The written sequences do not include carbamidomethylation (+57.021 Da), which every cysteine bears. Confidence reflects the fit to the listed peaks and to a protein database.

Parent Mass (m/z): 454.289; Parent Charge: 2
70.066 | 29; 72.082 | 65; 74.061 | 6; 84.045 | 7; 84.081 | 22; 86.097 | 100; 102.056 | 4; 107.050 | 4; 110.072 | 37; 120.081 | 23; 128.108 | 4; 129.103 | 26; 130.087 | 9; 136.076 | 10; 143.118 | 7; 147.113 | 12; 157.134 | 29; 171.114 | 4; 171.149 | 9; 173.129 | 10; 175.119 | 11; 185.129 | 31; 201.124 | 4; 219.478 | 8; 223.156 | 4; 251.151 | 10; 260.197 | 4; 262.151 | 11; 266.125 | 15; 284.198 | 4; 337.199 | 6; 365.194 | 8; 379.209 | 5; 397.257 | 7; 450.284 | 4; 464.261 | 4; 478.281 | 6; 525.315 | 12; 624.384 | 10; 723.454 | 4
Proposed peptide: LAVVGAHLK (secure)
Modified residues: none; Intensity explained: 74%; Cleavages seen: 6 of 8; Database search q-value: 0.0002; Source protein: Urea amidolyase (DUR1,2, P32528); Position in protein: 495-503; Precursor neutral mass: 906.563 Da; Order not shown by the fragments: L1-A2, G5-A6
Fragment ions: 86.10 imm. L/I | 72.08 imm. V | 110.07 imm. H | 185.13 b2 | 157.13 a2 | 129.10 y1-H2O | 84.08 imm. K-NH3 | 266.13 internal GAH | 147.11 y1 | 525.32 y5 | 624.38 y6 | 251.15 internal HL | 130.09 y1-NH3 | 365.19 internal VGAH | 397.26 y3 | 143.12 internal AV-CO | 379.21 internal GAHL | 723.45 y7 | 223.16 internal HL-CO | 284.20 b3 | 171.11 internal AV | 260.20 y2 | 450.28 y4-H2O

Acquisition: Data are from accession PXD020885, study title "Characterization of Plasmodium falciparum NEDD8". The sample under study is from Saccharomyces cerevisiae. Experimental condition: strain: BY4741; material: anti-HA immunoprecipitate of cell lysate; genotype: rub1 deletion expressing HA-tagged P. falciparum NEDD8; treatment: anti-HA immunoprecipitation; medium: YPD; extract: in-gel tryptic digest. Peptides were produced with trypsin as the protease. MS2 spectra: HCD, acquired on Q Exactive HF.